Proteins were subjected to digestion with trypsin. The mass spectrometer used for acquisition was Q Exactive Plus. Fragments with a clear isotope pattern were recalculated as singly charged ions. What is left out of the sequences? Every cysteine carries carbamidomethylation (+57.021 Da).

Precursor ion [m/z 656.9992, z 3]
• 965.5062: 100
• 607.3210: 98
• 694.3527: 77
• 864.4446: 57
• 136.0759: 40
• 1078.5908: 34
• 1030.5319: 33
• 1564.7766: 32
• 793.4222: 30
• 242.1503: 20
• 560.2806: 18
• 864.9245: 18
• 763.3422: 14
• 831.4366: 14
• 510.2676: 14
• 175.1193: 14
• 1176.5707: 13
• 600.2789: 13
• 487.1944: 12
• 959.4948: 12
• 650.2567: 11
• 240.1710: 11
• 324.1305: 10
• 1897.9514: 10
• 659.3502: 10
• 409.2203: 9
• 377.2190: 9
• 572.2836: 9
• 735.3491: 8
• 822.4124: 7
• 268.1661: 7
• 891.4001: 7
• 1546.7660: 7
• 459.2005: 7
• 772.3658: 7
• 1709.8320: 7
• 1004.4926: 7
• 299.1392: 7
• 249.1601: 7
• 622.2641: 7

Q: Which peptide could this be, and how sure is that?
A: AGLYYADHITAVSPTYAR (99%)

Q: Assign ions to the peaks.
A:
imm Y: 136.0759
y1: 175.1193
b3: 242.1503
internal-ADH: 324.1305
y3: 409.2203
internal-YADH: 487.1944
y4: 510.2676
y5: 607.3210
y6: 694.3527
y7: 793.4222
b8: 891.4001
y9: 965.5062
b9: 1004.4926
y10: 1078.5908
b11: 1176.5707
y14-H2O: 1546.7660
y14: 1564.7766
y15-H2O: 1709.8320
y17: 1897.9514